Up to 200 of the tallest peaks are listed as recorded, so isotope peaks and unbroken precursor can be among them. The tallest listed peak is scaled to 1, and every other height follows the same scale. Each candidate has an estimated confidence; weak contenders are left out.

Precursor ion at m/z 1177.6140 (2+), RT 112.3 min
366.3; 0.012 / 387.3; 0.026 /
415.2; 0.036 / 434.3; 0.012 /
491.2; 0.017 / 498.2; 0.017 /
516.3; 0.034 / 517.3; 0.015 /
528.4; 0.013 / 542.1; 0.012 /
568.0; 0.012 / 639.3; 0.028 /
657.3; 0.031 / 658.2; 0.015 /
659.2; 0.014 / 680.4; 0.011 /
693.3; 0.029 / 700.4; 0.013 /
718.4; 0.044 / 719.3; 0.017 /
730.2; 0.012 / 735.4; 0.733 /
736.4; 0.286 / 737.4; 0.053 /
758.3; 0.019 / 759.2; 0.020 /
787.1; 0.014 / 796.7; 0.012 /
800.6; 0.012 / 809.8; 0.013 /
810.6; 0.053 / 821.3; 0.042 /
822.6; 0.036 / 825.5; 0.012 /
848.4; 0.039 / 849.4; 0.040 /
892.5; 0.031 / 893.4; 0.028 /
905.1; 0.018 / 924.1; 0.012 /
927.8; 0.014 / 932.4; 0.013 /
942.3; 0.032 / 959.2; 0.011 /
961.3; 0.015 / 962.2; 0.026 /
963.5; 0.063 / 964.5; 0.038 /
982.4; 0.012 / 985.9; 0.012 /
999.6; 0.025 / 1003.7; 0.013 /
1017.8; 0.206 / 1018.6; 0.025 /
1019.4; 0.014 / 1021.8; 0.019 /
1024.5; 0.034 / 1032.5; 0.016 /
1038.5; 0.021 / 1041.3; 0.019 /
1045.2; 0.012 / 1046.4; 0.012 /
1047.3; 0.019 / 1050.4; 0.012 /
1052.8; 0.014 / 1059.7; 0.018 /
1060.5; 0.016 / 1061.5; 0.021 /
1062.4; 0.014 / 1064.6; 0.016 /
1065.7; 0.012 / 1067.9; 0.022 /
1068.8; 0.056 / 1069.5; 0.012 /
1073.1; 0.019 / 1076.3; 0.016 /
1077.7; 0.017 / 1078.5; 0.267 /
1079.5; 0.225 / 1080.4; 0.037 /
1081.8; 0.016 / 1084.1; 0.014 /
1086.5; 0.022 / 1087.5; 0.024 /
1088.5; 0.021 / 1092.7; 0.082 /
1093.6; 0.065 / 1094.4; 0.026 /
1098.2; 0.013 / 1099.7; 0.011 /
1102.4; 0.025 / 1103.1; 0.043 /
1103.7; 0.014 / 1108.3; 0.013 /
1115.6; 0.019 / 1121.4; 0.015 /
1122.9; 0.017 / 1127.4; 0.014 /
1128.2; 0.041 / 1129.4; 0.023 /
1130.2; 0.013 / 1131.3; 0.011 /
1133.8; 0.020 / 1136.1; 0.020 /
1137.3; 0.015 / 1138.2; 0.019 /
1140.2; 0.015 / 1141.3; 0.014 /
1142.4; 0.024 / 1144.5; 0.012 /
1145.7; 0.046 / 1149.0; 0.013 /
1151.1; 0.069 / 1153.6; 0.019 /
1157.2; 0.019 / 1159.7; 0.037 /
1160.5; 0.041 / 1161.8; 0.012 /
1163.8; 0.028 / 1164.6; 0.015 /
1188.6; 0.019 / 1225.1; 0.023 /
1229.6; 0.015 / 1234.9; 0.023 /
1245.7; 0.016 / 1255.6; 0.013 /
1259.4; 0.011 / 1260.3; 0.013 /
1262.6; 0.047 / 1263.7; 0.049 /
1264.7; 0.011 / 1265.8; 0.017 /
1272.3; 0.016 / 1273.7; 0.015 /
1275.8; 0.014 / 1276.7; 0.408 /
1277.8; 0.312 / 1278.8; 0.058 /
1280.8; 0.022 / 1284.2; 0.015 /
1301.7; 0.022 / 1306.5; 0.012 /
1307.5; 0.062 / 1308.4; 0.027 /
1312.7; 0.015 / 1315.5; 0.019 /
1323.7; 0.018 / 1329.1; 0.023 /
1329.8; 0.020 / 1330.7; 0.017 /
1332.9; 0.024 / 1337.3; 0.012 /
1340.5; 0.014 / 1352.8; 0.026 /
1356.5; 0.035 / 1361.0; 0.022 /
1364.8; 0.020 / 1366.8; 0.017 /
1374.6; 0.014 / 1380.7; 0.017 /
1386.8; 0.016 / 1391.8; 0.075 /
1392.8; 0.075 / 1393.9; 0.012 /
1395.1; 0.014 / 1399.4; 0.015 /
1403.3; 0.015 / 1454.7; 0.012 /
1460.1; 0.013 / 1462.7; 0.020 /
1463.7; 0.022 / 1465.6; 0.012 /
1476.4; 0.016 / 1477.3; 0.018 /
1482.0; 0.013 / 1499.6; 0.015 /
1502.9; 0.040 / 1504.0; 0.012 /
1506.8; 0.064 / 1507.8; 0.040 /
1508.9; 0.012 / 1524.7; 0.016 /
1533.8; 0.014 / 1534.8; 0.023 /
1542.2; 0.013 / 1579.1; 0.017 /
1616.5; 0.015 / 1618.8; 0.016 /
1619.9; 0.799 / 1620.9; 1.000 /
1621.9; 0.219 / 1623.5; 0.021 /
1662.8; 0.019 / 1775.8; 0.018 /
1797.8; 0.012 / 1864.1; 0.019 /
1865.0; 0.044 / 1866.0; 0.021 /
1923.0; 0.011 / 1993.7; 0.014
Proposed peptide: (tmtpro)-QFLQAAEAIDDIPFGITSN
Certainty: confident
Modified residues: a TMTpro tag on the N-terminus
Intensity explained: 53%
Bond coverage: 6 of 18
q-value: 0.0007
Species: Homo sapiens
Neutral mass: 2353.213 Da
Residues whose order the peaks leave open: Q1-L3, Q4-A5, A6-E7, A8-I9, P13-N19
Ions assigned: {"735.4": "y7", "848.4": "y8", "1078.5": "y10", "1262.6": "y12", "1462.7": "y14", "693.3": "b3", "892.5": "b5", "1092.7": "b7", "1276.7": "b9", "1506.8": "b11", "1619.9": "b12", "718.4": "y7-NH3", "1061.5": "y10-NH3", "1145.7": "b8-H2O", "719.3": "y7-NH3 isotope", "736.4": "y7 isotope", "1062.4": "y10-NH3 isotope", "1079.5": "y10 isotope", "1093.6": "b7 isotope", "1277.8": "b9 isotope", "1463.7": "y14 isotope", "1507.8": "b11 isotope", "1620.9": "b12 isotope"}

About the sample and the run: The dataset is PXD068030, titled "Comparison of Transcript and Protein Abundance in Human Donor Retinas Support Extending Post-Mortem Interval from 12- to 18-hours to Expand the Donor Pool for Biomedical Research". The sample analysed here came from Homo sapiens. The sample: material: retina (macular punch inferior to fovea); mixed in multiplex: post-mortem interval 12 h and 18 h, 7 donors; fraction: high pH fraction 26% acetonitrile. enzyme=trypsin. MS/MS on Orbitrap Eclipse, fragmentation by CID. Expect fragment mass errors of up to 0.5 m/z.